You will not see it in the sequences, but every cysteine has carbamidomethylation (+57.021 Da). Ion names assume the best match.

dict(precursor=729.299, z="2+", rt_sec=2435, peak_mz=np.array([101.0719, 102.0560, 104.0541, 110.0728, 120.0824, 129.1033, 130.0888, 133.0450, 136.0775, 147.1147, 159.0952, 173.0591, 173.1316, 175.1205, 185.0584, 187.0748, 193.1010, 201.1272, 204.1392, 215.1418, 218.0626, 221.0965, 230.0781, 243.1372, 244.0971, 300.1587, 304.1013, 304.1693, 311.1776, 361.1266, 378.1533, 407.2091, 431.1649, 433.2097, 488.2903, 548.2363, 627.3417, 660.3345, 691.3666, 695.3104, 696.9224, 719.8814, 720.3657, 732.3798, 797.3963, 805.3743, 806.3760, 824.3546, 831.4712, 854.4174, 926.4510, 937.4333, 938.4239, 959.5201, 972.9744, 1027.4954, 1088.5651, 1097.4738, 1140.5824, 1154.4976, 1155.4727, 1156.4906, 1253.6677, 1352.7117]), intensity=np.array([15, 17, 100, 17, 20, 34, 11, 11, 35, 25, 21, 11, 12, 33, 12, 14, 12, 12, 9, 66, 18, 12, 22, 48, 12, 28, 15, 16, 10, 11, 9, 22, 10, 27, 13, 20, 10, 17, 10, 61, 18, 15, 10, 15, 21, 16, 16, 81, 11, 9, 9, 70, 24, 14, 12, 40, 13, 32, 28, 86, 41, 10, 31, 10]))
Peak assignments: 175.1205 = y1, 304.1693 = y2, 433.2097 = y3, 548.2363 = y4, 695.3104 = y5, 824.3546 = y6, 937.4333 = y7, 1097.4738 = y8, 1154.4976 = y9, 173.0591 = b2, 304.1013 = b3, 361.1266 = b4, 102.0560 = E immonium, 104.0541 = M immonium, 120.0824 = F immonium, 133.0450 = C(cam) immonium
Top candidate: DGMGCLEFDEER
Match probability: 0.99
Modifications: only the fixed ones
Molecular formula: C58H88N16O24S2
Calculated mass: 1456.5599 Da
Bonds covered: 10 of 11
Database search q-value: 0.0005
Termini: one end was not made by the enzyme

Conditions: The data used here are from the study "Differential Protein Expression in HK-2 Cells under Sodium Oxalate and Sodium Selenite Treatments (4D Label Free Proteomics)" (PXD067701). Species of origin: Homo sapiens. The sample: strain: HK-2; material: cells; treatment: sodium oxalate. Protease used: trypsin. Fragment spectra were generated by HCD and measured on Q Exactive.